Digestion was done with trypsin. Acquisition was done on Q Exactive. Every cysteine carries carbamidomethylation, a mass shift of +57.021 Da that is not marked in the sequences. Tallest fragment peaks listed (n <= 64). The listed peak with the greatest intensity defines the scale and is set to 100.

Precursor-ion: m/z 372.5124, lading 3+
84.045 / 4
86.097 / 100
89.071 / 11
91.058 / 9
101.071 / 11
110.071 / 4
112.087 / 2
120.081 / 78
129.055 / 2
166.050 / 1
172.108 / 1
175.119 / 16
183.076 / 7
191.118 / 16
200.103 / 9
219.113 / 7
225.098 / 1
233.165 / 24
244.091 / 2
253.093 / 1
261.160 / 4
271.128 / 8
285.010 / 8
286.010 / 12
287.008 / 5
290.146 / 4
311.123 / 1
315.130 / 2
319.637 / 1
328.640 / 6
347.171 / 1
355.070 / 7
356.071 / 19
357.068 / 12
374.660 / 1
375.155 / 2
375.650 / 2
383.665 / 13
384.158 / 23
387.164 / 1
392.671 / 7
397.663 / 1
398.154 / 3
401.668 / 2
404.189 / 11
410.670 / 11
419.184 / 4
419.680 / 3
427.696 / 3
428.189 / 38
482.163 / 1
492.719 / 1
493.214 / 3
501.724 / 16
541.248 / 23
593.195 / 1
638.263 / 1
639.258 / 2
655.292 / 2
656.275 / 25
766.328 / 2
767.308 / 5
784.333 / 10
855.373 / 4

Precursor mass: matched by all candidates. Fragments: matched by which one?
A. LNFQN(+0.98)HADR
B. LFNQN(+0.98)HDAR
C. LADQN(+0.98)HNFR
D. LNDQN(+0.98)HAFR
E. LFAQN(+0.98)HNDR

Choice E (LFAQN(+0.98)HNDR). Match counts for b and y ions: 3 for A, 5 for B, 2 for C, 2 for D and 13 for E.

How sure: 99%
Peaks accounted for:
  86.097 Imm-L/I
  120.081 Imm-F
  428.189 y7^2+
  656.275 y5
  233.165 a2
  384.158 y6-NH3^2+
  541.248 y4
  191.118 internal-FA-CO
  175.119 y1
  501.724 y8^2+
  383.665 y6-H2O^2+
  404.189 y3
  101.071 Imm-Q
  784.333 y6
  200.103 internal-AQ
  271.128 y4^2+
  219.113 internal-FA
  392.671 y6^2+
  328.640 y5^2+
  767.308 y6-NH3
  290.146 y2
  419.184 y7-H2O^2+
  855.373 y7
  110.071 Imm-H
  84.045 Imm-Q-NH3
  261.160 b2
  493.214 y8-NH3^2+
  419.680 y7-NH3^2+
  244.091 internal-QN(+0.98)
  766.328 y6-H2O
  112.087 Imm-R-NH3
  315.130 internal-AQN(+0.98)
  492.719 y8-H2O^2+
  482.163 internal-N(+0.98)HND
  387.164 y3-NH3
  253.093 internal-N(+0.98)H
  172.108 internal-AQ-CO
  319.637 y5-H2O^2+
  347.171 internal-FAQ
  638.263 y5-H2O
  225.098 internal-N(+0.98)H-CO